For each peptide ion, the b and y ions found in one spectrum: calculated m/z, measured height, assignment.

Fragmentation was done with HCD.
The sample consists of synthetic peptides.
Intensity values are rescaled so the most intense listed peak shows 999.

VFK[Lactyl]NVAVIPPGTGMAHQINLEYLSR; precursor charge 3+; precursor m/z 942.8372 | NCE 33
	175.119|147 y1
	247.144|28 b2
	447.260|127 b3
	538.298|62 y4
	561.303|93 b4
	568.309|20 y9^2
	660.372|78 b5
	667.341|37 y5
	731.409|48 b6
	780.425|31 y6
	845.422|60 y15^2
	893.949|193 y16^2
	894.468|238 y7
	942.475|999 y17^2
	999.017|62 y18^2
	1007.552|36 y8
	1135.611|56 y9
	1190.626|23 y22^2
	1272.670|106 y10
	1343.707|49 y11
	1531.769|21 y13
	1786.891|90 y16
	1883.943|53 y17

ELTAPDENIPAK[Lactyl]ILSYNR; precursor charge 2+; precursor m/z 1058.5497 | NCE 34
	175.119|73 y1
	243.134|79 b2
	289.162|24 y2
	344.182|61 b3
	415.219|5 b4
	452.225|36 y3
	539.257|108 y4
	567.319|13 y9^2
	627.298|5 b6
	652.341|117 y5
	756.341|6 b7
	765.425|69 y6
	870.384|6 b8
	965.541|39 y7
	983.468|10 b9
	1036.579|33 y8
	1133.631|999 y9
	1246.715|81 y10
	1360.758|81 y11
	1489.801|70 y12
	1604.828|50 y13
	1701.881|236 y14
	1772.918|13 y15
	1873.965|6 y16

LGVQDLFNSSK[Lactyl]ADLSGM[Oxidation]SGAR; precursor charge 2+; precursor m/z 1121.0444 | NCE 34
	171.113|186 b2
	175.119|564 y1
	246.156|126 y2
	270.181|345 b3
	303.178|329 y3
	390.210|401 y4
	398.240|286 b4
	513.267|879 b5
	537.245|95 y5
	594.266|526 y6
	626.351|237 b6
	681.298|809 y7
	773.419|129 b7
	794.383|947 y8
	909.409|606 y9
	980.447|999 y10
	1180.563|429 y11
	1267.595|665 y12
	1354.627|731 y13
	1468.670|932 y14
	1615.738|627 y15
	1728.822|131 y16
	1843.849|111 y17

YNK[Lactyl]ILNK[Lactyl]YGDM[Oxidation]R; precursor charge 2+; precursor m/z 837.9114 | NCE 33
	175.119|290 y1
	278.114|187 b2
	322.154|298 y2
	478.230|999 b3
	494.203|206 y4
	591.314|129 b4
	657.266|200 y5
	756.380|50 y11^2
	857.382|104 y6
	971.425|319 y7
	1084.509|475 y8
	1197.593|218 y9
	1397.709|58 y10

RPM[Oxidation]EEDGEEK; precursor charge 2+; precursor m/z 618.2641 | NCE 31
	147.113|999 y1
	254.161|135 b2
	276.155|765 y2
	405.198|27 y3
	462.219|493 y4
	480.690|136 b8^2
	530.239|33 b4
	577.246|488 y5
	659.282|104 b5
	774.309|459 b6
	831.330|131 b7
	835.332|61 y7
	960.373|725 b8
	982.367|71 y8
	1089.415|426 b9

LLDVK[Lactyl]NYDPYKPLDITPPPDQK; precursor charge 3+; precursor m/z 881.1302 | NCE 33
	147.113|92 y1
	227.175|122 b2
	275.171|98 y2
	341.182|33 y6^2
	342.202|313 b3
	441.271|39 b4
	487.251|112 y4
	584.304|328 y5
	610.830|16 y11^2
	641.387|39 b5
	674.877|27 y12^2
	681.357|999 y6
	756.409|67 y13^2
	782.404|125 y7
	804.935|67 y14^2
	895.488|31 y8
	918.493|26 b7
	930.493|134 b15^2
	943.980|67 y16^2
	1001.002|51 y17^2
	1010.515|58 y9
	1033.520|26 b8
	1101.060|62 y18^2
	1123.599|21 y10
	1208.108|35 y20^2
	1220.652|291 y11
	1608.863|57 y14

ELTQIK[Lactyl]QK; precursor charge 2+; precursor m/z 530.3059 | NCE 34
	147.113|183 y1
	243.134|209 b2
	275.171|252 y2
	344.182|16 b3
	358.719|17 y5^2
	409.243|67 y6^2
	472.240|30 b4
	475.287|999 y3
	588.372|787 y4
	716.430|314 y5
	817.478|782 y6
	930.562|38 y7

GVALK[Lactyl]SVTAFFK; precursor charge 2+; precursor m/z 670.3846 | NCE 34
	147.113|281 y1
	157.097|622 b2
	228.134|832 b3
	294.181|309 y2
	341.218|107 b4
	441.250|301 y3
	500.279|93 y8^2
	512.287|219 y4
	556.821|72 y9^2
	613.334|313 y5
	712.403|239 y6
	799.435|999 y7
	999.551|711 y8
	1112.635|200 y9
	1183.672|211 y10

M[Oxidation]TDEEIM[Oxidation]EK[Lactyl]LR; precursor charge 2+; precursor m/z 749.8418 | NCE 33
	175.119|681 y1
	249.090|720 b2
	288.203|417 y2
	364.117|234 b3
	439.244|63 y6^2
	488.319|391 y3
	493.160|186 b4
	617.362|594 y4
	622.202|144 b5
	764.397|999 y5
	877.481|728 y6
	1006.524|636 y7
	1135.566|378 y8
	1250.593|629 y9
	1351.641|210 y10